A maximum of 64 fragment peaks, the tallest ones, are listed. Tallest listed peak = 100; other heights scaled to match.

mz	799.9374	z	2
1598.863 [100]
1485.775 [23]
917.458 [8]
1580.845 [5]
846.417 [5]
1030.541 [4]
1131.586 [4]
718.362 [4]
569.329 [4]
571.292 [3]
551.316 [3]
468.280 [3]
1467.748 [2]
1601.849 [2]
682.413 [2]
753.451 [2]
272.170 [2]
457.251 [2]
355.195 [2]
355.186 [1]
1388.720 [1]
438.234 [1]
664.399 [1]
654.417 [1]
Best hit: IPGSLTLAQFNANPR
How sure: 99%
Mods: none
Monoisotopic mass: 1597.8576 Da
Precursor error: +1.6 ppm
Species: Caulobacter vibrioides
Neutral mass: 1597.860 Da
Specificity: one end was not made by the enzyme
Stretches of unproven order: G3-S4, A12-N13, P14-R15
Fragment ions:
y2 272.17
b4 355.20
y4 457.25
b5 468.28
b6-H2O 551.32
b6 569.33
y5 571.29
a7 654.42
b7-H2O 664.40
b7 682.41
y6 718.36
b8 753.45
y7 846.42
y8 917.46
y9 1030.54
y10 1131.59
y13 1388.72
y14-H2O 1467.75
y14 1485.78
precursor 1598.86

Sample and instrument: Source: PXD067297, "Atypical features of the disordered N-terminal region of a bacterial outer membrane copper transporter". Material from Caulobacter vibrioides NA1000 was analysed. Experimental condition: strain: NA1000; medium: PYE. enzyme=trypsin. The instrument was timsTOF Pro.